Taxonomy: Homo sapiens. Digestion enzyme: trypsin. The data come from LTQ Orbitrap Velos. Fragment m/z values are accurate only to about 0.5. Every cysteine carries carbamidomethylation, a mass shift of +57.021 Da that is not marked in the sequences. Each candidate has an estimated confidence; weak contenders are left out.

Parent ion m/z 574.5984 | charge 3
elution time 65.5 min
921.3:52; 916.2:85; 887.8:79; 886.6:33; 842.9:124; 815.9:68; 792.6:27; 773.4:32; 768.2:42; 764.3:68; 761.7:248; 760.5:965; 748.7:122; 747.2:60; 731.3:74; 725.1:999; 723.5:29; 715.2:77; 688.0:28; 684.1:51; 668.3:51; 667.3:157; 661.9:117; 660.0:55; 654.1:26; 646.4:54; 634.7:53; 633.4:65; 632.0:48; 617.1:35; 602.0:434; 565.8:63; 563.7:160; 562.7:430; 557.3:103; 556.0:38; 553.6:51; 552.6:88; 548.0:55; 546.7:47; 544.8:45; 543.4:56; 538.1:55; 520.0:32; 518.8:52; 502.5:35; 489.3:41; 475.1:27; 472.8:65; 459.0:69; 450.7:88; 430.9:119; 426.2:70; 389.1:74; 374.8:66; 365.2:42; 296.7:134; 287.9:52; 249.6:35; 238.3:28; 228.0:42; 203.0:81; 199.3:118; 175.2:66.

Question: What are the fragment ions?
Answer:
633.4,y(5)
552.6,y(9)(2+)
602.0,y(10)(2+) +V
667.3,y(11)(2+) +M
725.1,y(12)(2+) +D
760.5,y(13)(2+) +A
203.0,b(2) +DS
748.7,y(6) or b(7)

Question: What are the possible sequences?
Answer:
  DSADMVELLDGYTHR	near certain, 99%

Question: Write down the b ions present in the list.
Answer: b2.